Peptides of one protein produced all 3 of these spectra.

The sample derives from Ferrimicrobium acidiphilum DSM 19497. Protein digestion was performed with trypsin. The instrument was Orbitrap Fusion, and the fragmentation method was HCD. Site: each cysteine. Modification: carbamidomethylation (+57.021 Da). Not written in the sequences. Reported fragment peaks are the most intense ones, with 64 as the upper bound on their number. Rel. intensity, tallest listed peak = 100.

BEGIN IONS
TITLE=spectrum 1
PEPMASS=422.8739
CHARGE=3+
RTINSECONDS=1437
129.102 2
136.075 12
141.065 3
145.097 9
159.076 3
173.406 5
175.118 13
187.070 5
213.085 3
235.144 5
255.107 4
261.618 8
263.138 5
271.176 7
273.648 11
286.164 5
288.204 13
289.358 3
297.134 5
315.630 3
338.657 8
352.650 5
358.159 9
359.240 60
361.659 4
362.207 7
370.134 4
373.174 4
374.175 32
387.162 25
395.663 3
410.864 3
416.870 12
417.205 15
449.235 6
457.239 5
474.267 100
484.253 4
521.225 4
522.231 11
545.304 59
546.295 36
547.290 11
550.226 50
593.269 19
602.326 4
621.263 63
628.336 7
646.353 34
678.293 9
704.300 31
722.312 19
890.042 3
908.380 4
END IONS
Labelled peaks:
175.118 y1
288.204 y2
359.240 y3
474.267 y4
545.304 y5
646.353 y6
387.162 b3
550.226 b4
621.263 b5
722.312 b6
361.659 b6²⁺
908.380 b8
271.176 y2-NH3
457.239 y4-NH3
628.336 y6-H2O
255.107 b2-NH3
370.134 b3-NH3
704.300 b6-H2O
352.650 b6-H2O²⁺
522.231 a4
593.269 a5
416.870 precursor-H2O³⁺
159.076 internal-AD-CO
187.070 internal-AD
136.075 immonium Y
417.205 precursor-H2O³⁺ 13C
Candidate: DRDYATADALR (confidence 99%)

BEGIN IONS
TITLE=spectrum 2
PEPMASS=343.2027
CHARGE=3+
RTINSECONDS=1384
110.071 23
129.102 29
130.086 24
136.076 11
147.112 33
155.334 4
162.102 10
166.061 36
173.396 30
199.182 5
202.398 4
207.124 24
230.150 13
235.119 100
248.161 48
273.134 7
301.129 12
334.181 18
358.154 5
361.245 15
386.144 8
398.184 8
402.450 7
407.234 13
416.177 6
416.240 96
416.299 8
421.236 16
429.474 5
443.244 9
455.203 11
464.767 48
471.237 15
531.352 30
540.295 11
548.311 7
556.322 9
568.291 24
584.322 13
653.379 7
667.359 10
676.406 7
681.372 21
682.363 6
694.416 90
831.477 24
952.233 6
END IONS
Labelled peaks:
147.112 y1
248.161 y2
361.245 y3
531.352 y5
694.416 y6
831.477 y7
416.240 y7²⁺
464.767 y8²⁺
667.359 b6
334.181 b6²⁺
129.102 y1-H2O
130.086 y1-NH3
230.150 y2-H2O
676.406 y6-H2O
407.234 y7-H2O²⁺
207.124 internal-PH-CO
235.119 internal-PH
273.134 internal-HY-CO
301.129 internal-HY
358.154 internal-HYG
398.184 internal-PHY
455.203 internal-PHYG
471.237 internal-HYGL
568.291 internal-PHYGL
681.372 internal-PHYGLL
110.071 immonium H
136.076 immonium Y
Candidate: VPHYGLLTK (confidence 99%)

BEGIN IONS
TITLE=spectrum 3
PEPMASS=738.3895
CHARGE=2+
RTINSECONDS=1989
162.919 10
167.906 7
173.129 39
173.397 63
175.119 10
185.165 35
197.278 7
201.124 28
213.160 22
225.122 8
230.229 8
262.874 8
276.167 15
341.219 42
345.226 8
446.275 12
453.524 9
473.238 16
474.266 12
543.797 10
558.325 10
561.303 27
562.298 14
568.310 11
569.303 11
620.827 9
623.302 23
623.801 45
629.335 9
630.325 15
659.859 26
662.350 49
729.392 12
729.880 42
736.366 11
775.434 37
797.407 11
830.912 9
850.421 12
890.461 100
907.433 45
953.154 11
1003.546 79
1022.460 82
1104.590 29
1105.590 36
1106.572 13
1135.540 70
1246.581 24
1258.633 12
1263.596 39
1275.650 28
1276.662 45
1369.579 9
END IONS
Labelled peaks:
175.119 y1
276.167 y2
446.275 y4
561.303 y5
662.350 y6
775.434 y7
890.461 y8
1003.546 y9
1104.590 y10
1275.650 y12
201.124 b2
473.238 b5
543.797 y10-H2O²⁺
1258.633 y12-NH3
568.310 b6-H2O
797.407 b8-NH3
173.129 a2
729.392 precursor-H2O²⁺
729.880 precursor-NH3²⁺
1105.590 y10 13C
Candidate: SLGNTLDLTDAVTR (confidence 99%)
Likely interfering peptide: VIQIDGNFDEGLR (2+), giving b2 213.160, b3 341.219, y3 345.226, y4 474.266, y6 736.366, y8 907.433, y9 1022.460, y10 1135.540, y11 1263.596

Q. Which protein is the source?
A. Cysteine--tRNA ligase (cysS2, A0A0D8FT03).

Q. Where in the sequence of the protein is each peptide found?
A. VPHYGLLTK (148-156), SLGNTLDLTDAVTR (268-281), DRDYATADALR (415-425).

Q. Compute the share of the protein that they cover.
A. The sequence coverage is 34 of 449 residues, equal to 8%.